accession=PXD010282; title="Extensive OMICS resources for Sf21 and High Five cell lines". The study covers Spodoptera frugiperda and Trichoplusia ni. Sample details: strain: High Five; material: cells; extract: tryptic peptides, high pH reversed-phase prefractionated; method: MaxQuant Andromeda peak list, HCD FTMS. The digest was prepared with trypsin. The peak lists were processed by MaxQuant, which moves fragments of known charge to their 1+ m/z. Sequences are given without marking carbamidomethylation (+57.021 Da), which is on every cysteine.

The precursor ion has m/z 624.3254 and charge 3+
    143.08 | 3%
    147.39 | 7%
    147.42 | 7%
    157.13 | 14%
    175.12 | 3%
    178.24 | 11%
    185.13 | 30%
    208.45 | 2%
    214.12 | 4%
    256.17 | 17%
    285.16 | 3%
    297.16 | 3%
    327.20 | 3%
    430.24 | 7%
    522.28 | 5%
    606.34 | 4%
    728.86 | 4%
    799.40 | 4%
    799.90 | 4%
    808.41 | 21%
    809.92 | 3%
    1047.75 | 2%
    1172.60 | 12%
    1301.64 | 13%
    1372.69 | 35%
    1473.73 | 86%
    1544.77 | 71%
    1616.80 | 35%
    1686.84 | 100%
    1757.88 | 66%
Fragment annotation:
m/z 175.12: y1
m/z 430.24: y4
m/z 522.28: y9^2
m/z 1172.60: y10
m/z 1301.64: y11
m/z 1372.69: y12
m/z 1473.73: y13
m/z 1544.77: y14
m/z 808.41: y15^2
m/z 1686.84: y16
m/z 1757.88: y17
m/z 185.13: b2
m/z 256.17: b3
m/z 327.20: b4
m/z 799.40: y7-NH3
m/z 728.86: y13-NH3^2
m/z 799.90: y15-NH3^2
m/z 157.13: a2
m/z 143.08: int. AA
m/z 214.12: int. AAA
m/z 285.16: int. AAAA
Best hit: IAAAATAEENLETRPTGR (confidence 99%)
Modifications: none | Formula: C77H131N25O29 | Calculated mass: 1869.9545 Da | Precursor error: -0.0 ppm | Bonds covered: 11 of 17 | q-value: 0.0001 | Protein: Actin-related protein 5 (LOC113492746, A0A7E5VD32) | Protein positions: 372-389 | Organism: Trichoplusia ni | Order taken from the database: N10-R14, P15-G17